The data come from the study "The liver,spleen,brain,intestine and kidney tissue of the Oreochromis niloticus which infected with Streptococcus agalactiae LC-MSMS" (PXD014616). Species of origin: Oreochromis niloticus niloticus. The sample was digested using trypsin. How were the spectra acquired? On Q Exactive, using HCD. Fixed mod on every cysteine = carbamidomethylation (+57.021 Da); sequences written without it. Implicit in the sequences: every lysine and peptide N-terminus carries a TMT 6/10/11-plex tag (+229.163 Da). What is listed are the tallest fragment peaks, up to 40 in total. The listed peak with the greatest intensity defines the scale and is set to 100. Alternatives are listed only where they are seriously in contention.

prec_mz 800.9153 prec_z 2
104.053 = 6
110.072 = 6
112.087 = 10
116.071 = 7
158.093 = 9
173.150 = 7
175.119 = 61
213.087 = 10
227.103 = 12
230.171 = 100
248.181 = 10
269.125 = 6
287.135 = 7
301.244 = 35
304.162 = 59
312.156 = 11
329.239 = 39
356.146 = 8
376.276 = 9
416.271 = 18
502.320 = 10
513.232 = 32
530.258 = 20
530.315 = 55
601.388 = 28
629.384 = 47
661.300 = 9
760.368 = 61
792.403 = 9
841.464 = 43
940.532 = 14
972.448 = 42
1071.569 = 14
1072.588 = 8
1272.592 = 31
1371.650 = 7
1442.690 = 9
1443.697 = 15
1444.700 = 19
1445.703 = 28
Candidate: VSNVPDVMPEER (confidence 99%)
Formula: C65[13C]4H114N17[15N]O23S
Mass error: +1.9 ppm
Matched intensity: 86%
Backbone bonds with an ion: 9 of 11
Taxon: Oreochromis niloticus
Order not fixed by the main ion series: P5-D6, P9-E10
Ion assignments: 104.05 is immonium M; 112.09 is immonium R-NH3; 158.09 is y1-NH3; 175.12 is y1; 213.09 is int PD; 227.10 is int PE; 230.17 is whole tag; 287.14 is y2-NH3; 301.24 is a1; 304.16 is y2; 312.16 is int VPD; 329.24 is b1; 356.15 is int PEE; 416.27 is b2; 502.32 is a3; 513.23 is y4-NH3; 530.26 is y4; 530.32 is b3; 601.39 is a4; 629.38 is b4; 661.30 is y5; 760.37 is y6; 792.40 is p-NH3^2; 841.46 is b6; 940.53 is b7; 972.45 is y8; 1071.57 is b8; 1272.59 is y11